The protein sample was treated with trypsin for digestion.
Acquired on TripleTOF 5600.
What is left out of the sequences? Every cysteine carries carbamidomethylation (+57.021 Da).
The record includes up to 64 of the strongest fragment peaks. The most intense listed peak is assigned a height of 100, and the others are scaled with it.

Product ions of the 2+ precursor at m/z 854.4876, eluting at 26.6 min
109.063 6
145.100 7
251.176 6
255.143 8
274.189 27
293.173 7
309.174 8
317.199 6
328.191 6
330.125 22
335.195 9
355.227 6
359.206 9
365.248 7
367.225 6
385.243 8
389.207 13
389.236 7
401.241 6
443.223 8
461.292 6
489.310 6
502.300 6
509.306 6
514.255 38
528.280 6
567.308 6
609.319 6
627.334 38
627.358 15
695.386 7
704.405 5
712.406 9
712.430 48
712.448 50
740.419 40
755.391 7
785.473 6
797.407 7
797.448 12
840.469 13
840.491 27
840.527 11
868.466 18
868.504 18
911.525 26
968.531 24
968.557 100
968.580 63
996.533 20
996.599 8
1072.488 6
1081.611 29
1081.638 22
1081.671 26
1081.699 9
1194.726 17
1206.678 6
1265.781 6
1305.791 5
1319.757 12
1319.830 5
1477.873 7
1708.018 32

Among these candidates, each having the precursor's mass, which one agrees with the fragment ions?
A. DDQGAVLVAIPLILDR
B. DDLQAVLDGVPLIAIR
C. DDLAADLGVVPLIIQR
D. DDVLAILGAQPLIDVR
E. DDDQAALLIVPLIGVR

Option D: DDVLAILGAQPLIDVR.

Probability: 99%
Ions assigned: 968.56 y9 | 712.43 y6 | 740.42 b7 | 627.33 b6 | 514.26 b5 | 274.19 y2 | 840.49 y7 | 911.53 y8 | 1081.64 y10 | 330.13 b3 | 996.53 b10 | 868.47 b9 | 1194.73 y11 | 389.21 y3 | 797.45 b8 | 1319.76 b13 | 609.32 b6-H2O | 502.30 y4 | 1206.68 b12 | 1265.78 y12